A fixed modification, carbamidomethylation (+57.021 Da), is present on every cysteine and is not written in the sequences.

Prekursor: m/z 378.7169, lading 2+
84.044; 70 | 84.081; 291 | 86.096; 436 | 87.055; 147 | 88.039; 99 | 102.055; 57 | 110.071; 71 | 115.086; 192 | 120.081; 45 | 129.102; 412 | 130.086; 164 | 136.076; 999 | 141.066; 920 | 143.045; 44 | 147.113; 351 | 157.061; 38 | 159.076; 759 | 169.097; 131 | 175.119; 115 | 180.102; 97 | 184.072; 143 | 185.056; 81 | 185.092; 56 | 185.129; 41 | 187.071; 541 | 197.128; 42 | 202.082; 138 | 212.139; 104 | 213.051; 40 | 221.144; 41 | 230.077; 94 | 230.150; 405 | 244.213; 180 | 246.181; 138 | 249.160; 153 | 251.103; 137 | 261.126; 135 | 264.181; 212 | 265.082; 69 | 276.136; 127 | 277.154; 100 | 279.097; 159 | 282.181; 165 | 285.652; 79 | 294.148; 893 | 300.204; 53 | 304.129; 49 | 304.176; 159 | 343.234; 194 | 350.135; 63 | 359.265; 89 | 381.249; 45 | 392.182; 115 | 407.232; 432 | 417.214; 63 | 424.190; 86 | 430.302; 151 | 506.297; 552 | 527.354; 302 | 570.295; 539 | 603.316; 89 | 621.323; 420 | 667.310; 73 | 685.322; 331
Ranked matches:
1. NDPAIVK (confidence 99%)
Modifications: none; Formula: C33H57N9O11; Calculated mass: 755.4178 Da; Bond coverage: 5 of 6; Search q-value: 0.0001; Taxon: Entamoeba histolytica; Observed mass: 755.419 Da
Ion assignments: y1 = 147.11 | y2 = 246.18 | y3 = 359.27 | y4 = 430.30 | y5 = 527.35 | y5(2+) = 264.18 | b2 = 230.08 | y1-H2O = 129.10 | y1-NH3 = 130.09 | b2-NH3 = 213.05 | a1 = 87.06 | a2 = 202.08 | imm K-NH3 = 84.08 | imm L/I = 86.10 | imm D = 88.04

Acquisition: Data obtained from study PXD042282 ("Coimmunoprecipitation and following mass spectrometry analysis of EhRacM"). Sample from Entamoeba histolytica HM-1:IMSS. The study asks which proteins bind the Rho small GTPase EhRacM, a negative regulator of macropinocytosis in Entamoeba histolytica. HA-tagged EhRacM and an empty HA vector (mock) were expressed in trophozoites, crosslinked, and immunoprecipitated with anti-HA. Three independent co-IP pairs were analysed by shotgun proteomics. Digestion was done with trypsin. The instrument used was Orbitrap Fusion Lumos.